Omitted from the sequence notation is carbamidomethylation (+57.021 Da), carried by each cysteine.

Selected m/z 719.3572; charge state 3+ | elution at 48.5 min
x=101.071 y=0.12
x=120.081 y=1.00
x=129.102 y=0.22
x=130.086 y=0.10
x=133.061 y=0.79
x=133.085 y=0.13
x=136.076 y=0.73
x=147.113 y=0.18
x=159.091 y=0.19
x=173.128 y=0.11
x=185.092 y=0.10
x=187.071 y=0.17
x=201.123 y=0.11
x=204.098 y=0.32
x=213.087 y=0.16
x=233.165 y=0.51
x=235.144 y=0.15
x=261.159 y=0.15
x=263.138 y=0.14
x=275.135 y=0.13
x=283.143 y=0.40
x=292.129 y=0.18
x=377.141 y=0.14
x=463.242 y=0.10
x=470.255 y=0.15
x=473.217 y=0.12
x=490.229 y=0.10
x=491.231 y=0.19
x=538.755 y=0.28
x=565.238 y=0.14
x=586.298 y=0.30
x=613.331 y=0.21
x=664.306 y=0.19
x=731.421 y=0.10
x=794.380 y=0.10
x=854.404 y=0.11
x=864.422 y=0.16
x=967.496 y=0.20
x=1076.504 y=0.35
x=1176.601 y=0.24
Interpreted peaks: 120.08 = imm. F | 1076.50 = y10 | 586.30 = b5 | 538.76 = y10^2+ | 129.10 = y1-H2O | 967.50 = b9 | 664.31 = y6 | 147.11 = y1 | 864.42 = y8 | 565.24 = y5 | 473.22 = b4 | 130.09 = y1-NH3 | 490.23 = y9^2+
Match: FSTHIPNGLLPDSIVNSGCK - strong
Monoisotopic mass: 2155.0732 Da
Precursor error: -10.9 ppm
Explained intensity: 36%
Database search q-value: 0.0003
Neutral mass: 2155.050 Da
Specificity: one end was not made by the enzyme
Order taken from the database: F1-H4, P6-L9, S13-I14, N16-C19

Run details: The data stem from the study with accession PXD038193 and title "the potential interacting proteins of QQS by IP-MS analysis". The sample was obtained from Arabidopsis thaliana. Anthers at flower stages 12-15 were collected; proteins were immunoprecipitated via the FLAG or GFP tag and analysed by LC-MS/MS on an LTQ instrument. Sample details: material: anthers; time: flower stage 12-15; genotype: wild type; extract: anti-FLAG immunoprecipitation. Protease for the digest: trypsin. Instrument: LTQ; fragmentation: HCD.